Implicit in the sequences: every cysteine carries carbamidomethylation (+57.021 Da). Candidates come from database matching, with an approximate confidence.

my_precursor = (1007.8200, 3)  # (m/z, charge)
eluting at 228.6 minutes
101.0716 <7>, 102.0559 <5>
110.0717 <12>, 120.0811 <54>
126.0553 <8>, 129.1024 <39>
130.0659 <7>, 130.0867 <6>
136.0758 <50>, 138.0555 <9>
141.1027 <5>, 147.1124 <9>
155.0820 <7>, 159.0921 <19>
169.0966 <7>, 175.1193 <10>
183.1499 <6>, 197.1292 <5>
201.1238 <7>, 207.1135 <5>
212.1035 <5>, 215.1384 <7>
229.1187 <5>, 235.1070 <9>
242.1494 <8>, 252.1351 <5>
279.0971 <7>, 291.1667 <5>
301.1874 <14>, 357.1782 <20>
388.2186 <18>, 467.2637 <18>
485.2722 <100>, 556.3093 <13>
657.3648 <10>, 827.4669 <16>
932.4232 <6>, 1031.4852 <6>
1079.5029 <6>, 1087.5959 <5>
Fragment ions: {"147.1124": "y1 +K", "291.1667": "y3 +GS", "388.2186": "y4 +P", "485.2722": "y5 +P", "556.3093": "y6 +A", "657.3648": "y7 +T", "827.4669": "y9 +GL", "129.1024": "y1-H2O", "130.0867": "y1-NH3", "467.2637": "y5-H2O", "141.1027": "internal AP-CO", "155.0820": "internal PG", "169.0966": "internal AP", "197.1292": "internal LT-H2O", "207.1135": "internal YA-CO", "215.1384": "internal LT", "235.1070": "internal YA", "252.1351": "internal PPG", "279.0971": "internal DY", "102.0559": "Imm-E", "120.0811": "Imm-F", "136.0758": "Imm-Y"}
Candidates:
#1 GDYDAFFEARENNAVYAFLGLTAPPGSK via the M+1 peak, probability 0.85
#2 something else, probability 0.15
Modified residues: none
Intensity explained: 71%
Protein: Adapter SH3BGRL (SH3BGRL, O75368)
Observed mass: 3020.438 Da (M+1 peak)

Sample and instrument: Sample from Homo sapiens. The sample: material: peripheral blood mononuclear cells; treatment: untreated control; extract: cytoplasmic proteins; method: LC-MS/MS, Q Exactive. Proteins were digested with trypsin. Dissociation method: HCD.